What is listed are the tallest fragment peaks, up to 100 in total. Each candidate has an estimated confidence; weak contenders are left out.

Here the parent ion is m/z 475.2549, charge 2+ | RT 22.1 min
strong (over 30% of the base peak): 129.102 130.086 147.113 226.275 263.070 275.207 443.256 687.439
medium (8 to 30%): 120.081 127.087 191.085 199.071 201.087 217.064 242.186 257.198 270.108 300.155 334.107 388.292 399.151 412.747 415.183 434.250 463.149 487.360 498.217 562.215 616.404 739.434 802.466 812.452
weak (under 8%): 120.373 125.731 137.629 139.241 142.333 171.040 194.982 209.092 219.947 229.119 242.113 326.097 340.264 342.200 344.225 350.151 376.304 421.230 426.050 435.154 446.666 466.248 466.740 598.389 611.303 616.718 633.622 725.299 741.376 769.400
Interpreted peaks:
129.102 y1-H2O
130.086 y1-NH3
147.113 y1
199.071 b2-CH4SO
257.198 y2-H2O
263.070 b2
270.108 b3-CH4SO
275.207 y2
300.155 internal-AEV
334.107 b3
342.200 internal-EVL
344.225 y6 2+
388.292 y3
399.151 b4-CH4SO
415.183 internal-DAEV
435.154 a4
443.256 precursor-CH4SO 2+
463.149 b4
466.248 precursor-H2O 2+
466.740 precursor-NH3 2+
487.360 y4
498.217 b5-CH4SO
562.215 b5
598.389 y5-H2O
611.303 b6-CH4SO
616.404 y5
687.439 y6
802.466 y7
Best hit: M(ox)DAEVLKK
Posterior probability: 99%
Runners-up: nothing close
Modified residues: oxidation on M1 | Molecular formula: C40H72N10O14S | Theoretical neutral mass: 948.4950 Da | Explained intensity: 62% | Bond coverage: 7 of 7 | Precursor neutral mass: 948.495 Da | Order not shown by the fragments: none

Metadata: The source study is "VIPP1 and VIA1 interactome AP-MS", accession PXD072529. The study's record names Synechocystis sp. PCC 6803 and Chlamydomonas reinhardtii. The sample: extract: co-immunoprecipitation eluate, in-gel trypsin digest. Protease used: trypsin. Precursors were fragmented using HCD.